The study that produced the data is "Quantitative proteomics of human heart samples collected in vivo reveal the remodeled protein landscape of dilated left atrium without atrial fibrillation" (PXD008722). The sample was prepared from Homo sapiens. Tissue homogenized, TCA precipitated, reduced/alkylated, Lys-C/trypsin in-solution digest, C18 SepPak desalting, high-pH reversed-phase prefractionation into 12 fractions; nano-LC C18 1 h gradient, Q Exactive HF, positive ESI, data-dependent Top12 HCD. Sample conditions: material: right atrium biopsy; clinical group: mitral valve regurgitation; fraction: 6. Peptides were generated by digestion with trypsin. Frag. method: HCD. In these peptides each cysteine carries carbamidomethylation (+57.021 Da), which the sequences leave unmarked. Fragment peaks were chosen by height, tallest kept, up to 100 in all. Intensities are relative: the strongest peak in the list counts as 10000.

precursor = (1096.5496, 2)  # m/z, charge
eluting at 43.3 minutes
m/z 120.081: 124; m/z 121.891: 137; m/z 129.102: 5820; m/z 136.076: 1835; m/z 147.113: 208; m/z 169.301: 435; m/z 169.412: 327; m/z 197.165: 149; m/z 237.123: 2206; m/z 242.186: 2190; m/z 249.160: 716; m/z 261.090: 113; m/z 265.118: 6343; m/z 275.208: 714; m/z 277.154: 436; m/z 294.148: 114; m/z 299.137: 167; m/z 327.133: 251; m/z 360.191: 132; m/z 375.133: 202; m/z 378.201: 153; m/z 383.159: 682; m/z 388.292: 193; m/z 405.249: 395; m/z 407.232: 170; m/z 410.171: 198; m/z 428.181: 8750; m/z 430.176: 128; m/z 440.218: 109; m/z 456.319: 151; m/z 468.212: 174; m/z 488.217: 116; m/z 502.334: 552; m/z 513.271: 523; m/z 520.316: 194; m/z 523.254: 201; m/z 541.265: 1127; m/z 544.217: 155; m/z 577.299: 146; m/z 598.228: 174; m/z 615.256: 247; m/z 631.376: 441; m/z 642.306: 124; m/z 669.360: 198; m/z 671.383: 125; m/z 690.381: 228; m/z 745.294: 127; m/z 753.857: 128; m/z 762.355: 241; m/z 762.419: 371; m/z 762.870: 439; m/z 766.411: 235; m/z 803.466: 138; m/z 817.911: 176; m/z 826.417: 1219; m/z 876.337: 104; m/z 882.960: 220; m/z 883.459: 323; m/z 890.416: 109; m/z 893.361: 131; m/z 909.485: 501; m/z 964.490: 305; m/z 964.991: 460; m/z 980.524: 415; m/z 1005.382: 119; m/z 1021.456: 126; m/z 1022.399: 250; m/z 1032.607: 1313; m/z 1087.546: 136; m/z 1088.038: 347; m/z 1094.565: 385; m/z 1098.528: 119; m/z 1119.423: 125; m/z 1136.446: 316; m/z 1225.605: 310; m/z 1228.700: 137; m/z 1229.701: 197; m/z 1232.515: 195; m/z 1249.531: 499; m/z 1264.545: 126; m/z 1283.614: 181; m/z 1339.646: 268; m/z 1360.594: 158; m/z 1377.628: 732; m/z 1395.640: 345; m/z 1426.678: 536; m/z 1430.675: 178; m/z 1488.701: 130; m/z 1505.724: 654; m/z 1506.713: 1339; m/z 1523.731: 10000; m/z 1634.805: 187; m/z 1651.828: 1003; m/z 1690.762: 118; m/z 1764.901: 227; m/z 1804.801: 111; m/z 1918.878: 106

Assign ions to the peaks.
{"147.113": "y1", "275.208": "y2", "388.292": "y3", "502.334": "y4", "631.376": "y5", "762.419": "y6", "909.485": "y7", "980.524": "y8", "1094.565": "y9", "1225.605": "y10", "1339.646": "y11", "1426.678": "y12", "1523.731": "y13", "1651.828": "y14", "826.417": "y14 2+", "1764.901": "y15", "882.960": "y15 2+", "964.490": "y16 2+", "265.118": "b2", "428.181": "b3", "541.265": "b4", "669.360": "b5", "766.411": "b6", "1098.528": "b9", "1283.614": "b11", "642.306": "b11 2+", "1430.675": "b12", "1690.762": "b14", "1804.801": "b15", "129.102": "y1-H2O", "1505.724": "y13-H2O", "1506.713": "y13-NH3", "753.857": "y13-NH3 2+", "1634.805": "y14-NH3", "817.911": "y14-NH3 2+", "410.171": "b3-H2O", "523.254": "b4-H2O", "237.123": "a2", "513.271": "a4", "1087.546": "parent-H2O 2+", "1088.038": "parent-NH3 2+", "242.186": "internal LK", "249.160": "internal YL-CO", "261.090": "internal ME", "277.154": "internal YL", "299.137": "internal PSN", "327.133": "internal YY", "375.133": "internal MEN", "405.249": "internal YLK", "430.176": "internal PSNM", "440.218": "internal YYL", "488.217": "internal MENL", "544.217": "internal PSNMN", "615.256": "internal PSNMNA", "120.081": "imm(F)", "136.076": "imm(Y)", "883.459": "y15 2+ M+1", "964.991": "y16 2+ M+1"}

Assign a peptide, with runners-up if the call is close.
1. TYYLKPSNMNAFMENLKK [99%]

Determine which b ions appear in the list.
b2, b3, b4, b5, b6, b9, b11, b12, b14 and b15.

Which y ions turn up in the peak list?
y1, y2, y3, y4, y5, y6, y7, y8, y9, y10, y11, y12, y13, y14, y15 and y16.

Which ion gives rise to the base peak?
Ion y13 is the peak at m/z 1523.731: the last 13 residues (PSNMNAFMENLKK), charge 1+.